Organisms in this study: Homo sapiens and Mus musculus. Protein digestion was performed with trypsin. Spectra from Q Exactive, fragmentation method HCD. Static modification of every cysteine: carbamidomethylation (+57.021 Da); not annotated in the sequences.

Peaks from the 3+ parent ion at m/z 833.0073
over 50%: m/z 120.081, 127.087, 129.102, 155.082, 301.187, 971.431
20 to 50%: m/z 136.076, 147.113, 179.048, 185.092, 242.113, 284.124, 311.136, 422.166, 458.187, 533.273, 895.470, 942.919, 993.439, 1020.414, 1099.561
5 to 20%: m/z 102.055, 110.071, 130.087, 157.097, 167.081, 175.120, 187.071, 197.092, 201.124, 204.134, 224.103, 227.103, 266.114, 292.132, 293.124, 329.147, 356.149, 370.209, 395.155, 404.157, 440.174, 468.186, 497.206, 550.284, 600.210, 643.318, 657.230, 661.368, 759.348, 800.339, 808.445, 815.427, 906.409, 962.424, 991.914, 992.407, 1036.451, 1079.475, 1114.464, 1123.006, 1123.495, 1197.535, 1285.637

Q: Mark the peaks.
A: imm E at 102.055, imm F at 120.081, a2+ at 127.087, y1-H2O+ at 129.102, y1-NH3+ at 130.087, imm Y at 136.076, y1+ at 147.113, b2+ at 155.082, PS-CO internal at 157.097, PS-H2O internal at 167.081, PS internal at 185.092, EG internal at 187.071, y2+ at 204.134, b3-H2O+ at 224.103, PE internal at 227.103, b3+ at 242.113, EGP-H2O internal at 266.114, EGP internal at 284.124, GFS internal at 292.132, y3+ at 301.187, b4-H2O+ at 311.136, b4+ at 329.147, y4-H3PO4+ at 370.209, b5-H2O+ at 440.174, b5+ at 458.187, y4+ at 468.186, y5-H3PO4+ at 533.273, y10-H3PO4++ at 550.284, y12-H3PO4++ at 643.318, y6-H3PO4+ at 661.368, y6+ at 759.348, y8-H3PO4+ at 895.470, y7+ at 906.409, y17-H3PO4++ at 942.919, y18-H3PO4++ at 971.431, y17++ at 991.914, y8+ at 993.439, y18++ at 1020.414, y20-H3PO4++ at 1079.475, y10-H3PO4+ at 1099.561, y9-NH3+ at 1123.495, y10+ at 1197.535

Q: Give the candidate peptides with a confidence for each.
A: GPSSEGPEEEDGEGFSFKYS(ph)PGK
Confidence in the match: 99%
Lower-ranked matches: none

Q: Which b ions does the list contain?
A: b2, b3, b4 and b5.